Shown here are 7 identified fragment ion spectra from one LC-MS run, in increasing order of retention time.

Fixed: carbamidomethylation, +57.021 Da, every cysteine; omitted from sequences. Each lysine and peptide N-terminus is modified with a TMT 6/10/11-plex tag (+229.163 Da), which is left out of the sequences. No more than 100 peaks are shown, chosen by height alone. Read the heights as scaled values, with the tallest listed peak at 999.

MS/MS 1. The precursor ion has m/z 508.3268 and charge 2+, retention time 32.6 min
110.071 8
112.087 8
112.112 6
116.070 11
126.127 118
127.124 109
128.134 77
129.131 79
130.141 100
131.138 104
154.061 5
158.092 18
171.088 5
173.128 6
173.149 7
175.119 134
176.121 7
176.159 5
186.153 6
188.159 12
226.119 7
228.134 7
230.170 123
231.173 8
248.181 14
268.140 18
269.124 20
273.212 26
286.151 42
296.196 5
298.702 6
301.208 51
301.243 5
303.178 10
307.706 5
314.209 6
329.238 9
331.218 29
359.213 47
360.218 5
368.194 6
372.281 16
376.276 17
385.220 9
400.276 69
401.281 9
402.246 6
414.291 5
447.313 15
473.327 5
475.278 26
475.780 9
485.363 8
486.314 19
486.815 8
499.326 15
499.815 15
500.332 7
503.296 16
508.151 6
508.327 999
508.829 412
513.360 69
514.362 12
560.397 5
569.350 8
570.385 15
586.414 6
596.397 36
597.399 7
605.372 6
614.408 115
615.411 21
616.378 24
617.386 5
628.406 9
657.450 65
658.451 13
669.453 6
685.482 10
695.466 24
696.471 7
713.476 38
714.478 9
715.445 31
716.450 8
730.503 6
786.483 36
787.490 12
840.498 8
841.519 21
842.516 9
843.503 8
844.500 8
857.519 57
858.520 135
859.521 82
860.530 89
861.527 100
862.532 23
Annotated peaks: y1 (175.119), y2 (303.178), y3 (402.246), y4 (503.296), y5 (616.378), y6 (715.445), b1 (301.208), b2 (400.276), b3 (513.360), b4 (614.408), b5 (713.476), y1-17 (158.092), y2-17 (286.151), y3-17 (385.220), b4-18 (596.397), b5-18 (695.466), a1 (273.212), a2 (372.281), a3 (485.363), a4 (586.414), a5 (685.482), precursor-18^2 (499.326), precursor-17^2 (499.815), precursor^2 (508.327), int(VQ) (228.134), int(VIT-18) (296.196), int(VIT) (314.209), R-17 immonium (112.087), intact tag (230.170), tag reporter (126.127), tag reporter (127.124), tag reporter (128.134), tag reporter (129.131), tag reporter (130.141), tag reporter (131.138), y1 iso1 (176.121), intact tag iso1 (231.173), b2 iso1 (401.281), precursor^2 iso1 (508.829), b3 iso1 (514.362), b4-18 iso1 (597.399), b4 iso1 (615.411), y5 iso1 (617.386), b5-18 iso1 (696.471), b5 iso1 (714.478), y6 iso1 (716.450)
Match: AVITVQR [85%]
Modifications: only the fixed ones

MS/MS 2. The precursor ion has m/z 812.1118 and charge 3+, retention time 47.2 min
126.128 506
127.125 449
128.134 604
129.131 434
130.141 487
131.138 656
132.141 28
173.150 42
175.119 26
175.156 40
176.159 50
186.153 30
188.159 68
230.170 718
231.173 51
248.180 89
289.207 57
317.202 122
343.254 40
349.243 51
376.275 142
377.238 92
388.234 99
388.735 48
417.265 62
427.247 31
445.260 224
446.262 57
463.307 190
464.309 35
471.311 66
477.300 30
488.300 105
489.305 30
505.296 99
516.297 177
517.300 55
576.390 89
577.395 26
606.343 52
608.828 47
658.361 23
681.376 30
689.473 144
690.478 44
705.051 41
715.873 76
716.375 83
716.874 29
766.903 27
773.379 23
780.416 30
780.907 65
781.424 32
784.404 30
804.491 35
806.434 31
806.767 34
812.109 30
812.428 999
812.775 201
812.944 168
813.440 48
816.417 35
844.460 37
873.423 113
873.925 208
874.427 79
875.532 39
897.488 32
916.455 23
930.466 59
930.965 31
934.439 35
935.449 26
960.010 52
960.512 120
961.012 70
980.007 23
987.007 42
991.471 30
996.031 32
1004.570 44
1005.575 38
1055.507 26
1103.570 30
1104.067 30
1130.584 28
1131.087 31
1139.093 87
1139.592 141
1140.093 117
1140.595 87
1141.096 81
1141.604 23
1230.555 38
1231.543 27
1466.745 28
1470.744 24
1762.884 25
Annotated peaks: y1 (376.275), y2 (463.307), y3 (576.390), y4 (689.473), y5 (804.491), y6 (875.532), y7 (1004.570), y13^2 (960.010), b1 (317.202), b2 (445.260), b3 (516.297), b5 (773.379), b8^2 (658.361), b9^2 (715.873), b12^2 (873.423), y14-17^2 (987.007), b2-18 (427.247), a1 (289.207), a2 (417.265), a3 (488.300), precursor-17^3 (806.434), precursor^3 (812.109), int(NKDE) (716.375), intact tag (230.170), tag reporter (126.128), tag reporter (127.125), tag reporter (128.134), tag reporter (129.131), tag reporter (130.141), tag reporter (131.138), tag reporter iso1 (132.141), intact tag iso1 (231.173), b2 iso1 (446.262), y2 iso1 (464.309), a3 iso1 (489.305), b3 iso1 (517.300), y3 iso1 (577.395), y4 iso1 (690.478), precursor-17^3 iso1 (806.767), b12^2 iso1 (873.925), b12^2 iso2 (874.427), y7 iso1 (1005.575)
Match: SQAPCANKDEADLISK [99%]
Modifications: only the fixed ones

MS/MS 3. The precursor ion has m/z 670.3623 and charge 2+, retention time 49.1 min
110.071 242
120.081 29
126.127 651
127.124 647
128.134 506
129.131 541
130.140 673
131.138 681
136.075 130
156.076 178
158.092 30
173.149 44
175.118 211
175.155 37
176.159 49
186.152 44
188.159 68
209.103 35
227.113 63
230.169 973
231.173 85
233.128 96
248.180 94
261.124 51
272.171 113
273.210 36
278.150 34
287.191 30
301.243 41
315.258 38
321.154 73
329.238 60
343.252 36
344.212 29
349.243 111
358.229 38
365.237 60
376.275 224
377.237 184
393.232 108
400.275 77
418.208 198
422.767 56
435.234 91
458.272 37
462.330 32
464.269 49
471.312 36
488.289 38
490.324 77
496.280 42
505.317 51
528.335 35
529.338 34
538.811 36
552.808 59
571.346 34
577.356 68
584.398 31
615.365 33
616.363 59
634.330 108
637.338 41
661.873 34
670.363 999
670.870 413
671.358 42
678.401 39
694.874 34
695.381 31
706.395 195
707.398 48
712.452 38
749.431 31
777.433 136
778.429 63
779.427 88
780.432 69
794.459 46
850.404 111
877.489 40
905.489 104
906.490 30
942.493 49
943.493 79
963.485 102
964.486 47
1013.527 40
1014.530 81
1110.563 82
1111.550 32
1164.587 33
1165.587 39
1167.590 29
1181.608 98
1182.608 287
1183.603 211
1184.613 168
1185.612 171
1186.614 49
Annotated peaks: y1 (175.118), y3 (435.234), y5 (634.330), y7 (850.404), y8 (963.485), b1 (377.237), b2 (490.324), b3 (577.356), b4 (706.395), b5 (777.433), b6 (905.489), y1-17 (158.092), y2-17 (321.154), y3-17 (418.208), a1 (349.243), a2 (462.330), a4 (678.401), precursor^2 (670.363), F immonium (120.081), Y immonium (136.075), intact tag (230.169), tag reporter (126.127), tag reporter (127.124), tag reporter (128.134), tag reporter (129.131), tag reporter (130.140), tag reporter (131.138), intact tag iso1 (231.173), precursor^2 iso1 (670.870), b4 iso1 (707.398), b5 iso1 (778.429), b6 iso1 (906.490), y8 iso1 (964.486)
Match: FISEAQPYR [99%]
Modifications: only the fixed ones

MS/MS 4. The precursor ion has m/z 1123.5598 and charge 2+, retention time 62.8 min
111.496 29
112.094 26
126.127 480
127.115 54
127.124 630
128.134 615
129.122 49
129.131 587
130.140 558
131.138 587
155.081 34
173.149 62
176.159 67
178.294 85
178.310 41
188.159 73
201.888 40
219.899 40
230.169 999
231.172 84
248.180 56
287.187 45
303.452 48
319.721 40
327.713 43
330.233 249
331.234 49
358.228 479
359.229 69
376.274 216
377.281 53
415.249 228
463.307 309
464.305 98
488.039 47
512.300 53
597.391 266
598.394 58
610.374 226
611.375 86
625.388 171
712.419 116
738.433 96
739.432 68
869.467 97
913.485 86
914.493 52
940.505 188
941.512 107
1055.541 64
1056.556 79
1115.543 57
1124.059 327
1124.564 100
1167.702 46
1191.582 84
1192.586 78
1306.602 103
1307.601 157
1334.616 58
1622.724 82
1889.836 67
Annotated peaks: y1 (376.274), y2 (463.307), y3 (610.374), y4 (738.433), y5 (869.467), y6 (940.505), y7 (1055.541), b1 (358.228), b2 (415.249), b3 (512.300), b4 (625.388), b5 (712.419), b7 (913.485), b9 (1191.582), b10 (1306.602), a1 (330.233), a4 (597.391), int(GP) (155.081), intact tag (230.169), tag reporter (126.127), tag reporter (127.124), tag reporter (128.134), tag reporter (129.131), tag reporter (130.140), tag reporter (131.138), intact tag iso1 (231.172), a1 iso1 (331.234), b1 iso1 (359.229), a4 iso1 (598.394), y3 iso1 (611.375), y4 iso1 (739.432), b7 iso1 (914.493), y6 iso1 (941.512), b9 iso1 (1192.586), b10 iso1 (1307.601)
Match: QGPISSNYDDAMQFSK [99%]
Modifications: only the fixed ones

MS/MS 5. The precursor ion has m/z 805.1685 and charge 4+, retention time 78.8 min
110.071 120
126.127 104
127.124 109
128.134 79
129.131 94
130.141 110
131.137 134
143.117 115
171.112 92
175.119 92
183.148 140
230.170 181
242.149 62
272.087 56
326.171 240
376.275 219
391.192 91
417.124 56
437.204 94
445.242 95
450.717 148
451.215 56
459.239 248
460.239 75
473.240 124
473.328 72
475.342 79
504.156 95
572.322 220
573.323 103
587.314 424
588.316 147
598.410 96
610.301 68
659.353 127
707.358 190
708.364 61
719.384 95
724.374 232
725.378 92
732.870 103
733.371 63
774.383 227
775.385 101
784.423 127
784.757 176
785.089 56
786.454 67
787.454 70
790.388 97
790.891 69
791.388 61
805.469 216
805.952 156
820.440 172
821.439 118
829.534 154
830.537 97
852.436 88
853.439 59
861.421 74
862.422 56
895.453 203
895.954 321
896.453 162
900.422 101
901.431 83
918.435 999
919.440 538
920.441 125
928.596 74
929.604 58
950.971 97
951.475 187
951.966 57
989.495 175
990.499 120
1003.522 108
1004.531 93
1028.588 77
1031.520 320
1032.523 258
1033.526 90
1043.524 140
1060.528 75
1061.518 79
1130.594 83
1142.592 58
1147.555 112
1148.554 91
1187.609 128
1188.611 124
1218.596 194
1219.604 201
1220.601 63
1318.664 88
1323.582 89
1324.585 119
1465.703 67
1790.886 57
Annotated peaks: y1 (175.119), y3 (391.192), y5 (587.314), y6 (724.374), y7 (852.436), y8 (989.495), y9 (1060.528), y10 (1147.555), y11 (1218.596), y13^2 (732.870), y14^2 (790.388), y16^2 (895.453), b2 (459.239), b3 (572.322), b4 (659.353), b5 (774.383), b6 (861.421), b7 (918.435), b8 (1031.520), b9 (1130.594), b10 (1187.609), y4-17 (473.240), y17-17^2 (950.971), b7-18 (900.422), a8 (1003.522), int(GI-28) (143.117), int(GI) (171.112), int(LQ) (242.149), int(PID) (326.171), H immonium (110.071), intact tag (230.170), tag reporter (126.127), tag reporter (127.124), tag reporter (128.134), tag reporter (129.131), tag reporter (130.141), tag reporter (131.137), b2 iso1 (460.239), b3 iso1 (573.323), y5 iso1 (588.316), y6 iso1 (725.378), y13^2 iso1 (733.371), b5 iso1 (775.385), y14^2 iso1 (790.891), y14^2 iso2 (791.388), y7 iso1 (853.439), b6 iso1 (862.422), y16^2 iso1 (895.954), y16^2 iso2 (896.453), b7-18 iso1 (901.431), b7 iso1 (919.440), b7 iso2 (920.441), y17-17^2 iso1 (951.475), y8 iso1 (990.499), a8 iso1 (1004.531), b8 iso1 (1032.523), b8 iso2 (1033.526), y10 iso1 (1148.554), b10 iso1 (1188.611), y11 iso1 (1219.604), y11 iso2 (1220.601)
Match: NDISDSGIVGLQPIDFVASAHQHPVSER [99%]
Modifications: only the fixed ones

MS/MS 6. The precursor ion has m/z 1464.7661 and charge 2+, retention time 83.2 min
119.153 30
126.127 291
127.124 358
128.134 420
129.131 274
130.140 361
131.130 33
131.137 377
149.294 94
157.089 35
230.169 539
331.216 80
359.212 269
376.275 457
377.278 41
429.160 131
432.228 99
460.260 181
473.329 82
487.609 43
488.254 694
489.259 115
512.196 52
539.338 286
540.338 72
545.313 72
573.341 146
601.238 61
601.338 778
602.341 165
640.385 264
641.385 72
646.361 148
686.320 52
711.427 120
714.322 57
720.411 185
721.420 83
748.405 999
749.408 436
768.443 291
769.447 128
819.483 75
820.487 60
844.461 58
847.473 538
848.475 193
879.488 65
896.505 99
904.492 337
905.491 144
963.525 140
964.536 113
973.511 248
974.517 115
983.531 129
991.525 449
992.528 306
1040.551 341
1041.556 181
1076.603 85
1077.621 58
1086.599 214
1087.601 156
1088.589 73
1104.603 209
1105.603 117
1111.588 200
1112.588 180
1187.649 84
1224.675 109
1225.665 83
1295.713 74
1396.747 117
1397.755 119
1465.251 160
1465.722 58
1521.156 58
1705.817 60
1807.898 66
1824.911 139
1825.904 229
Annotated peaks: y1 (376.275), y2 (539.338), y3 (640.385), y4 (711.427), y5 (768.443), y6 (896.505), y7 (983.531), y8 (1040.551), y9 (1111.588), y10 (1224.675), y11 (1295.713), y12 (1396.747), y16 (1824.911), b1 (359.212), b2 (488.254), b3 (601.338), b4 (748.405), b5 (847.473), b6 (904.492), b7 (991.525), b8 (1104.603), y16-17 (1807.898), b7-18 (973.511), b8-18 (1086.599), a1 (331.216), a2 (460.260), a3 (573.341), a4 (720.411), a5 (819.483), int(PSED) (429.160), intact tag (230.169), tag reporter (126.127), tag reporter (127.124), tag reporter (128.134), tag reporter (129.131), tag reporter (130.140), tag reporter (131.130), tag reporter (131.137), y1 iso1 (377.278), b2 iso1 (489.259), y2 iso1 (540.338), b3 iso1 (602.341), y3 iso1 (641.385), a4 iso1 (721.420), b4 iso1 (749.408), y5 iso1 (769.447), a5 iso1 (820.487), b5 iso1 (848.475), b6 iso1 (905.491), b7-18 iso1 (974.517), b7 iso1 (992.528), y8 iso1 (1041.556), b8-18 iso1 (1087.601), b8 iso1 (1105.603), y9 iso1 (1112.588), y12 iso1 (1397.755), y16 iso1 (1825.904)
Match: EELFVGSLPSEDTALAGSQGATYK [99%]
Modifications: only the fixed ones

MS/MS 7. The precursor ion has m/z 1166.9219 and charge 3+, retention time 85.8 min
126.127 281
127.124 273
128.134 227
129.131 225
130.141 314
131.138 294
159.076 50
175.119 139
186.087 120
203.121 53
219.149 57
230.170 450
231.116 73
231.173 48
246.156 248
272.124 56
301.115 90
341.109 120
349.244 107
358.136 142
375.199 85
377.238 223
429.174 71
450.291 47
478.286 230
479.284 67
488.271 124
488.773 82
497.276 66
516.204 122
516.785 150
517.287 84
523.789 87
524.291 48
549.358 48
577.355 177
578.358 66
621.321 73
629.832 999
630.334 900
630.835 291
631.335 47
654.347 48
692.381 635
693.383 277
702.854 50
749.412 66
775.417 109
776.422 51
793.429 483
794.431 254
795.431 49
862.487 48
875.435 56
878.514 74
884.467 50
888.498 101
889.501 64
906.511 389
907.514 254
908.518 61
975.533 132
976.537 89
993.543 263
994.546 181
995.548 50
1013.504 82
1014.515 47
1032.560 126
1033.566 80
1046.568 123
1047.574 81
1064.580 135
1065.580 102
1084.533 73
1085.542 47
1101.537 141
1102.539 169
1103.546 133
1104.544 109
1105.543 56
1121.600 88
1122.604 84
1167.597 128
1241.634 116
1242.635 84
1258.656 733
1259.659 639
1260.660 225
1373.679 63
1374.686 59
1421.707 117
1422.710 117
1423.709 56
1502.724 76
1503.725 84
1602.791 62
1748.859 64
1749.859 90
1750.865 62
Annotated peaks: y1 (175.119), y2 (246.156), y3 (375.199), y6 (975.533), y6^2 (488.271), y7 (1032.560), y7^2 (516.785), y9 (1258.656), y9^2 (629.832), y10 (1373.679), y11 (1502.724), y13 (1748.859), b1 (377.238), b2 (478.286), b3 (577.355), b4 (692.381), b5 (793.429), b6 (906.511), b7 (993.543), b8 (1064.580), b9 (1121.600), b12 (1421.707), y9-17 (1241.634), y9-17^2 (621.321), b5-18 (775.417), b6-18 (888.498), b8-18 (1046.568), a1 (349.244), a2 (450.291), a3 (549.358), a6 (878.514), int(SA) (159.076), int(GQ) (186.087), int(VM-28) (203.121), int(VM) (231.116), int(GDV) (272.124), int(QGD) (301.115), int(GQGD) (358.136), int(PEGNKE) (884.467), intact tag (230.170), tag reporter (126.127), tag reporter (127.124), tag reporter (128.134), tag reporter (129.131), tag reporter (130.141), tag reporter (131.138), intact tag iso1 (231.173), y6^2 iso1 (488.773), y7^2 iso1 (517.287), b3 iso1 (578.358), y9^2 iso1 (630.334), y9^2 iso2 (630.835), y9^2 iso3 (631.335), b4 iso1 (693.383), b5-18 iso1 (776.422), b5 iso1 (794.431), b5 iso2 (795.431), b6-18 iso1 (889.501), b6 iso1 (907.514), b6 iso2 (908.518), y6 iso1 (976.537), b7 iso1 (994.546), b7 iso2 (995.548), y7 iso1 (1033.566), b8-18 iso1 (1047.574), b8 iso1 (1065.580), b9 iso1 (1122.604), y9-17 iso1 (1242.635), y9 iso1 (1259.659), y9 iso2 (1260.660), y10 iso1 (1374.686), b12 iso1 (1422.710), b12 iso2 (1423.709), y11 iso1 (1503.725), y13 iso1 (1749.859), y13 iso2 (1750.865)
Match: FTVDTISAGQGDVMVFVEDPEGNKEEAR [99%]
Modifications: only the fixed ones

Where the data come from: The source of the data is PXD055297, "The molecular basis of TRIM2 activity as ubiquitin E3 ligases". Organisms in this study: Homo sapiens and Mus musculus. Sample conditions: method: TMT isobaric labelling, high pH reversed-phase fractionation, nanoLC-MS/MS DDA; fraction: fraction 11. Digestion was done with trypsin. Acquired with HCD fragmentation.